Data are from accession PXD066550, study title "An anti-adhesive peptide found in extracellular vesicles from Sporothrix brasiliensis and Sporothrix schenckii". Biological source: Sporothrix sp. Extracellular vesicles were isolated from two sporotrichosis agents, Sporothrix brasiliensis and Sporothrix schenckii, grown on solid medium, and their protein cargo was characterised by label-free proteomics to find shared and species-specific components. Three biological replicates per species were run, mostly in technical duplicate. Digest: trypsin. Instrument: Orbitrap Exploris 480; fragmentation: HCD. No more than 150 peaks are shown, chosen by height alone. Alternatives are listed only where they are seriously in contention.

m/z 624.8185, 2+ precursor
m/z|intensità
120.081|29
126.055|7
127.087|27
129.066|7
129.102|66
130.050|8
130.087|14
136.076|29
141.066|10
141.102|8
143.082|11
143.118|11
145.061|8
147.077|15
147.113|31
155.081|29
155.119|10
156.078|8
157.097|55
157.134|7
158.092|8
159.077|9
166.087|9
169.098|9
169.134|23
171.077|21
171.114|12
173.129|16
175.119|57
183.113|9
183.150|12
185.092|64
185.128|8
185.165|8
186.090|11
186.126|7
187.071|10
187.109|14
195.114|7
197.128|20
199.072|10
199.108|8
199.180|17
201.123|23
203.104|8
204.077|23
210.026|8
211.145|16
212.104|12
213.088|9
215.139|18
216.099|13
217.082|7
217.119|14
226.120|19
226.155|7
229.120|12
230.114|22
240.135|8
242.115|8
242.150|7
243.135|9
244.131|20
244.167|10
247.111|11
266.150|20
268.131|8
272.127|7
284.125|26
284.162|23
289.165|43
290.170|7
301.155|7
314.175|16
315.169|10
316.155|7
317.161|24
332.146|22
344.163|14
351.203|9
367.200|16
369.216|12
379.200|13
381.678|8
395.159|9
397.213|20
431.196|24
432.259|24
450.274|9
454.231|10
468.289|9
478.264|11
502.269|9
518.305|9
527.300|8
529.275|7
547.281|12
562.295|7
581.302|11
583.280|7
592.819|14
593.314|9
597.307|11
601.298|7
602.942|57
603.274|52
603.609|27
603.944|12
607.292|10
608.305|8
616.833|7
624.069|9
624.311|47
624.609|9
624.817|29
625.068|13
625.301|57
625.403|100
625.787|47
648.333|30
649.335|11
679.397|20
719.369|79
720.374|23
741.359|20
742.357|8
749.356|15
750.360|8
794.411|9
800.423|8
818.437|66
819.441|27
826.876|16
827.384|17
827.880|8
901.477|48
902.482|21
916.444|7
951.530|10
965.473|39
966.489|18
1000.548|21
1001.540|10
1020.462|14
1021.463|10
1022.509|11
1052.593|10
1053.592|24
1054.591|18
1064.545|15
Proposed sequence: SPVM(ox)VATDVASR
Est. probability: 0.99
Mods: oxidation on M4 | Elemental formula: C51H89N15O19S | Monoisotopic mass: 1247.6180 Da | Mass error: +3.6 ppm | Share of listed intensity explained: 29% | Precursor neutral mass: 1247.622 Da | Order not fixed by the main ion series: A10-S11
What each peak is: 719.369 -> y7, 818.437 -> y8, 185.092 -> b2, 175.119 -> y1, 157.097 -> a2, 901.477 -> y9-CH4SO, 965.473 -> y9, 648.333 -> y6, 624.817 -> p++, 819.441 -> y8 M+1, 431.196 -> b4, 432.259 -> y4, 284.162 -> b3, 720.374 -> y7 M+1, 902.482 -> y9-CH4SO M+1, 1000.548 -> y10-CH4SO, 266.150 -> b3-H2O, 367.200 -> b4-CH4SO, 1064.545 -> y10, 344.163 -> int(PVM(ox)), 592.819 -> p-CH4SO++, 547.281 -> y5, 649.335 -> y6 M+1, 581.302 -> y11++, 158.092 -> y1-NH3, 800.423 -> y8-H2O, 916.444 -> b9, 316.155 -> y6-NH3++, 529.275 -> y5-H2O, 601.298 -> b6